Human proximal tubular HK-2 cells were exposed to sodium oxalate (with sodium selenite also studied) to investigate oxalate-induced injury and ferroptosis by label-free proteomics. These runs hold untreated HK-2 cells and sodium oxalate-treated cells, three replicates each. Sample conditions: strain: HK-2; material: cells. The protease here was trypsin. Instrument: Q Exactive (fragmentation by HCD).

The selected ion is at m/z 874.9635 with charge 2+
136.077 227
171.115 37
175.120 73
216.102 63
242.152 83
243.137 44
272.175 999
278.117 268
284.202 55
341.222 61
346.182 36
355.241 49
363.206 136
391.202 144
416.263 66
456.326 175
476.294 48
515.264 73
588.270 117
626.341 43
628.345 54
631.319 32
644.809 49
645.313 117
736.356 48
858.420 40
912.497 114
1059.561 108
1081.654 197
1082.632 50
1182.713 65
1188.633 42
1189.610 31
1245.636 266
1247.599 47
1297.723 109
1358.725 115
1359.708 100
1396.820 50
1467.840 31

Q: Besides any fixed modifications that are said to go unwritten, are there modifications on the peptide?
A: No, none.

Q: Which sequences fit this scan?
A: GGYILGEFGNLIAGDPR
Est. probability: 99%
Alternative assignments: none found

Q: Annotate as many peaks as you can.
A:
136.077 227 imm. Y
171.115 37 internal-LG
175.120 73 y1
216.102 63 ?
242.152 83 internal-IAG
243.137 44 ?
272.175 999 y2
278.117 268 b3
284.202 55 internal-ILG
341.222 61 internal-NLI
346.182 36 ?
355.241 49 internal-LIAG
363.206 136 a4
391.202 144 b4
416.263 66 ?
456.326 175 ?
476.294 48 ?
515.264 73 y5
588.270 117 ?
626.341 43 ?
628.345 54 y6
631.319 32 ?
644.809 49 ?
645.313 117 ?
736.356 48 ?
858.420 40 ?
912.497 114 y9
1059.561 108 y10
1081.654 197 ?
1082.632 50 ?
1182.713 65 ?
1188.633 42 ?
1189.610 31 ?
1245.636 266 y12
1247.599 47 ?
1297.723 109 ?
1358.725 115 y13
1359.708 100 ?
1396.820 50 ?
1467.840 31 ?

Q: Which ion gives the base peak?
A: Peak at m/z 272.175, assigned y2: the last 2 residues (PR), charge 1+.

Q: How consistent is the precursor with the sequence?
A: That is an error of +13.2 ppm, since the calculated m/z is 874.9519.

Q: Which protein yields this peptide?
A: AP-2 complex subunit alpha-1 (AP2A1, O95782), residues 500 to 516 (shared; other genes: 1).

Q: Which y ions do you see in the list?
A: y1, y2, y5, y6, y9, y10, y12 and y13.